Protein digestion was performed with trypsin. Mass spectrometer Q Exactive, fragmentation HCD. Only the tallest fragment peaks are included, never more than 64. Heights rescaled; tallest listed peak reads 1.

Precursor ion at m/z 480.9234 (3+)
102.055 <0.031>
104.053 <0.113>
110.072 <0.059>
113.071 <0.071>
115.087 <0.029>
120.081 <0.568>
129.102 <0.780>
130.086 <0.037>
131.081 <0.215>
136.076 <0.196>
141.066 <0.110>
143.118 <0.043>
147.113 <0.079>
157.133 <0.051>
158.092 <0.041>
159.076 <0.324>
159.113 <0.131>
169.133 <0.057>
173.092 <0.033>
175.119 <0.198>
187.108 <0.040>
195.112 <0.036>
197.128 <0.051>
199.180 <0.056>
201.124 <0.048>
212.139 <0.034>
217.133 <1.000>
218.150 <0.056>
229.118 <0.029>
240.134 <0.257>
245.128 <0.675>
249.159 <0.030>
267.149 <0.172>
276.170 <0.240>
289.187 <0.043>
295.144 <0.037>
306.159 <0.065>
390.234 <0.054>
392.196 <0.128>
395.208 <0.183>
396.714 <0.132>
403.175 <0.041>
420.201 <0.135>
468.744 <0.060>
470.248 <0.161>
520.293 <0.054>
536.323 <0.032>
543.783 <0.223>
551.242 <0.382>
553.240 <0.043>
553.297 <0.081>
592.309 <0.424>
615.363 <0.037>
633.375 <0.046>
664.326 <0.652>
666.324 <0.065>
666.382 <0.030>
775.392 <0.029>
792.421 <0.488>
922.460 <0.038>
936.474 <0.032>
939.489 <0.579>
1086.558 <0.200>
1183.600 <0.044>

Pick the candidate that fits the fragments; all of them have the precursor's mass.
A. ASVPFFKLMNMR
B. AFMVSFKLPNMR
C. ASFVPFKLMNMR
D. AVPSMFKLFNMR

It's A: ASVPFFKLMNMR. Ion types: b and y; matched: 14 for A, 3 for B, 10 for C and 5 for D.

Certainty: secure
Interpreted peaks: 104.05 is M immonium | 120.08 is F immonium | 131.08 is a2 | 141.07 is b2-H2O | 158.09 is y1-NH3 | 159.08 is b2 | 159.11 is int SV-CO | 169.13 is int VP-CO | 175.12 is y1 | 187.11 is int SV | 197.13 is int VP | 217.13 is int PF-CO | 240.13 is b3-H2O | 245.13 is int PF | 267.15 is int FF-CO | 276.17 is int FK | 295.14 is int FF | 306.16 is y2 | 392.20 is int PFF | 395.21 is y9 3+ | 396.71 is y6 2+ | 403.18 is y3-NH3 | 420.20 is y3 | 470.25 is y7 2+ | 520.29 is int PFFK | 536.32 is int FFKL | 543.78 is y8 2+ | 551.24 is y4 | 592.31 is y9 2+ | 633.38 is int PFFKL | 664.33 is y5 | 775.39 is y6-NH3 | 792.42 is y6 | 922.46 is y7-NH3 | 939.49 is y7 | 1086.56 is y8 | 1183.60 is y9